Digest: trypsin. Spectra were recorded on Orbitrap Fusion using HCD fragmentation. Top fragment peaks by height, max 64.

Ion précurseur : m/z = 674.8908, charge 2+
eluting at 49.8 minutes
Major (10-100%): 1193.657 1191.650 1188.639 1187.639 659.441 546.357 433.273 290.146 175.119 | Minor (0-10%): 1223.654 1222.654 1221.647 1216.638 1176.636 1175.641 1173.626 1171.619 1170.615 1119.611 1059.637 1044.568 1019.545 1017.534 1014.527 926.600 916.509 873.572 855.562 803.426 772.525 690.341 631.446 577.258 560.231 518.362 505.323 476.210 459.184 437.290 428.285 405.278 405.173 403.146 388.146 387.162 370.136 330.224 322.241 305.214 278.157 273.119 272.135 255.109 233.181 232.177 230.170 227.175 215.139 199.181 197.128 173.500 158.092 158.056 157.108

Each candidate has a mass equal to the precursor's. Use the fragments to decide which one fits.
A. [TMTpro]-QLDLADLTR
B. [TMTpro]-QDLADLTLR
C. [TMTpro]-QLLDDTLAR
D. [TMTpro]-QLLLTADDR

Final answer: D, [TMTpro]-QLLLTADDR.

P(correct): 0.99
Assignments:
- y1, 175.119
- y2, 290.146
- y3, 405.173
- y4, 476.210
- y5, 577.258
- y6, 690.341
- y7, 803.426
- y8, 916.509
- b1, 433.273
- b2, 546.357
- b3, 659.441
- b4, 772.525
- b5, 873.572
- b7, 1059.637
- y1-H2O, 157.108
- y1-NH3, 158.092
- y2-H2O, 272.135
- y2-NH3, 273.119
- y3-H2O, 387.162
- y3-NH3, 388.146
- y4-NH3, 459.184
- y5-NH3, 560.231
- b5-H2O, 855.562
- b6-H2O, 926.600
- a1, 405.278
- a2, 518.362
- a3, 631.446
- internal-LT-H2O, 197.128
- internal-LL-CO, 199.181
- internal-LT, 215.139
- internal-LL, 227.175
- internal-TADD, 403.146
- cleaved tag, 305.214